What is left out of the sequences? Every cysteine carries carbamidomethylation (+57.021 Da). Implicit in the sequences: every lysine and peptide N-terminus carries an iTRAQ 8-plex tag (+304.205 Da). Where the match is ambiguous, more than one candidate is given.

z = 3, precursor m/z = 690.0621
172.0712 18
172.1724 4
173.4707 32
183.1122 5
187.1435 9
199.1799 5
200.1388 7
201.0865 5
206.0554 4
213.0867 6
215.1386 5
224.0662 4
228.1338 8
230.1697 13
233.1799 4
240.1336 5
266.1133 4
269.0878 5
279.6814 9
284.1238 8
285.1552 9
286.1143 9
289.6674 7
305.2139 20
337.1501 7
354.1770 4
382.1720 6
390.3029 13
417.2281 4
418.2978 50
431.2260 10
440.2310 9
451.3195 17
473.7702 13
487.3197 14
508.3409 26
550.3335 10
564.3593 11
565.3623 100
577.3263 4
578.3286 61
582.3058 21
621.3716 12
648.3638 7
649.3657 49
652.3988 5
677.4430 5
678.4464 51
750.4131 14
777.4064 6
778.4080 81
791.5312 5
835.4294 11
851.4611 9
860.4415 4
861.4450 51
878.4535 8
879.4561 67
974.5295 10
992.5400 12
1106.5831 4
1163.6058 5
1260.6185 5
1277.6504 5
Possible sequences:
* LCAETLNGNIIGGK (confidence 0.99)
Modifications: only the fixed ones
Monoisotopic mass: 2067.1608 Da
Error: +1.8 ppm
Observed mass: 2067.164 Da
Ion assignments: 172.0712: internal NG | 187.1435: internal TL-CO | 200.1388: internal LN-CO | 201.0865: internal AE | 215.1386: internal TL | 228.1338: internal LN | 285.1552: internal LNG | 286.1143: internal NGN | 305.2139: tag ion | 390.3029: a1 | 418.2978: b1 | 451.3195: y1 | 508.3409: y2 | 550.3335: a2 | 565.3623: y3 | 578.3286: b2 | 621.3716: a3 | 649.3657: b3 | 678.4464: y4 | 750.4131: a4 | 778.4080: b4 | 791.5312: y5 | 851.4611: a5 | 861.4450: b5-H2O | 879.4561: b5 | 974.5295: b6-H2O | 992.5400: b6 | 1106.5831: b7 | 1163.6058: b8 | 1260.6185: b9-NH3 | 1277.6504: b9

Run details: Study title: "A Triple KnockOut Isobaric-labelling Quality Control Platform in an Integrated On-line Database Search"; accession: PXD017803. Sample origin: Saccharomyces cerevisiae. Peptides were generated by digestion with trypsin. Precursors were fragmented using HCD.